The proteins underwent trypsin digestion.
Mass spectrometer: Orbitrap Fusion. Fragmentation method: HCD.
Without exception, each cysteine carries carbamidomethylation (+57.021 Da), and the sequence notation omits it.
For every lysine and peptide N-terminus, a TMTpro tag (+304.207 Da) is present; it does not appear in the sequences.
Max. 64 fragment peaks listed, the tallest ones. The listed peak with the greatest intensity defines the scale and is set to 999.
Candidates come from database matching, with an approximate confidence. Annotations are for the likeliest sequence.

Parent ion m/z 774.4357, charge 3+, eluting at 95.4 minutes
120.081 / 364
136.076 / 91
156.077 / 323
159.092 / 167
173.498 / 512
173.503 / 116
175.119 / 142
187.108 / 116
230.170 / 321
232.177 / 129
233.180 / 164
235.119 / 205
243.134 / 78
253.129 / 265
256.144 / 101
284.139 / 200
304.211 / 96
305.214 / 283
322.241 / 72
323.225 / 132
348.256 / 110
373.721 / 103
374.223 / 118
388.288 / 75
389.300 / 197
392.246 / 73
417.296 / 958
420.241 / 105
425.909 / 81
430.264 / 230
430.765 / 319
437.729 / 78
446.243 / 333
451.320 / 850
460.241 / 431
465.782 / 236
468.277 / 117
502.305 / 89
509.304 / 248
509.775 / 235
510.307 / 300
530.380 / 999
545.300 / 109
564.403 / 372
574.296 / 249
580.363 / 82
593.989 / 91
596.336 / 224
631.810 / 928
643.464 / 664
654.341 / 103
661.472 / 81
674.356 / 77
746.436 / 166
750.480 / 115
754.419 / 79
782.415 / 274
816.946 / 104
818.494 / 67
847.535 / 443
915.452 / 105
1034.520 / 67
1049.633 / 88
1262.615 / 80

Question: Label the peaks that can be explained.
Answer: 136.076 = imm Y, 159.092 = imm W, 305.214 = cleaved tag, 451.320 = y1, 460.241 = b4++, 468.277 = b1, 509.775 = b5++, 564.403 = y2, 574.296 = b6++, 596.336 = b2, 631.810 = b7++, 750.480 = y3, 754.419 = a3, 782.415 = b3, 847.535 = y4, 1262.615 = b7

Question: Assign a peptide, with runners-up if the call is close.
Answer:
* YQWHVEDLVPWIK (0.99)

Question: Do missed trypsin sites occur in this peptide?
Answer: None.